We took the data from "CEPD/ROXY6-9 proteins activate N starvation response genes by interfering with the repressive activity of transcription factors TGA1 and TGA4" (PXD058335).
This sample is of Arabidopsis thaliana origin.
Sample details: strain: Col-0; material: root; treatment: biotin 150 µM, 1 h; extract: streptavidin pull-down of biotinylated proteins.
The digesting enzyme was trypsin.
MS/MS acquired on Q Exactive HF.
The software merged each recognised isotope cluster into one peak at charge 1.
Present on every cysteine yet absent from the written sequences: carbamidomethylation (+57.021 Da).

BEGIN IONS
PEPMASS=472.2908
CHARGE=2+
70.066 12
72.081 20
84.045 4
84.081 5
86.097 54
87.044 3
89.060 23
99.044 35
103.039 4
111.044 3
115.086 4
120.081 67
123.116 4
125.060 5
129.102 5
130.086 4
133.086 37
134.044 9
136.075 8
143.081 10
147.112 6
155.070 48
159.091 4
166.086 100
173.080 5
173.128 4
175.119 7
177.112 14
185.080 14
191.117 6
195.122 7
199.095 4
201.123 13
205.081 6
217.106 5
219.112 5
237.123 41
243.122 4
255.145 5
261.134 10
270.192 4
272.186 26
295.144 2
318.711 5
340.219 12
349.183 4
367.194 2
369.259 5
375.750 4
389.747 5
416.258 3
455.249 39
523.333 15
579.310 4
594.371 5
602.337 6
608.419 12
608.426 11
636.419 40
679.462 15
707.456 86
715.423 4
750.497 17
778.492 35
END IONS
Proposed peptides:
  IRVPGIAAF (confidence 0.99)
Mods: none
Formula: C45H74N12O10
Matched intensity: 56%
Bonds covered: 6 of 8
Termini: one end was not made by the enzyme
Residues whose order the peaks leave open: I1-R2, P4-G5
Labelled peaks: 70.066 = P immonium, 72.081 = V immonium, 86.097 = L/I immonium, 115.086 = AA-CO internal, 120.081 = F immonium, 143.081 = AA internal, 166.086 = y1, 219.112 = y2-H2O, 237.123 = y2, 270.192 = b2, 318.711 = b6²⁺, 369.259 = b3, 389.747 = b8²⁺, 523.333 = b5, 608.426 = a6, 636.419 = b6, 679.462 = a7, 707.456 = b7, 750.497 = a8, 778.492 = b8